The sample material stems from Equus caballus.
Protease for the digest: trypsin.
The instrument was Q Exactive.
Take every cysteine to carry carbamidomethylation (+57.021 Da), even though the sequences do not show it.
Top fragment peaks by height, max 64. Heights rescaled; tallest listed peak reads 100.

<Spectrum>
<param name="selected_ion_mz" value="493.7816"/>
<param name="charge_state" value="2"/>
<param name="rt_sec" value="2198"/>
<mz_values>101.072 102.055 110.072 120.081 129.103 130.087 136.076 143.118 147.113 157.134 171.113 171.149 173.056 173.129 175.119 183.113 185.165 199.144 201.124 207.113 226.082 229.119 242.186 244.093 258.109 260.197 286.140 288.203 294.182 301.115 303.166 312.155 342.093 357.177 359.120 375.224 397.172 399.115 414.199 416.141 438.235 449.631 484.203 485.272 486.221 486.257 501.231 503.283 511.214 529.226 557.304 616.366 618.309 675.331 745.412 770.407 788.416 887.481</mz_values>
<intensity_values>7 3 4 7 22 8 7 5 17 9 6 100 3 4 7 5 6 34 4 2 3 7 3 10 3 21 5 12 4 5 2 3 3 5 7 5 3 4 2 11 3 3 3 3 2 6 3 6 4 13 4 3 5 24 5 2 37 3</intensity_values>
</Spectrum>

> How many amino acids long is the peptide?
Residues: 9.

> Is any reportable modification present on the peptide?
Negative.

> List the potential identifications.
VVLGDQDLK (prob. 99%)

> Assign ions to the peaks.
101.072 (imm. Q), 129.103 (y1-18), 130.087 (y1-17), 143.118 (LG-28 internal), 147.113 (y1), 171.113 (LG internal), 171.149 (a2), 173.056 (GD internal), 199.144 (b2), 201.124 (DL-28 internal), 229.119 (DL internal), 242.186 (y2-18), 244.093 (DQ internal), 260.197 (y2), 286.140 (LGD internal), 301.115 (GDQ internal), 357.177 (QDL internal), 359.120 (DQD internal), 375.224 (y3), 414.199 (LGDQ internal), 416.141 (GDQD internal), 485.272 (y4-18), 486.257 (y4-17), 503.283 (y4), 618.309 (y5), 675.331 (y6), 770.407 (y7-18), 788.416 (y7), 887.481 (y8)

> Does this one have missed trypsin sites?
None were missed.

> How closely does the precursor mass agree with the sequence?
Error in ppm: +4.3 (calculated m/z 493.7795).

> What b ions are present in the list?
b2.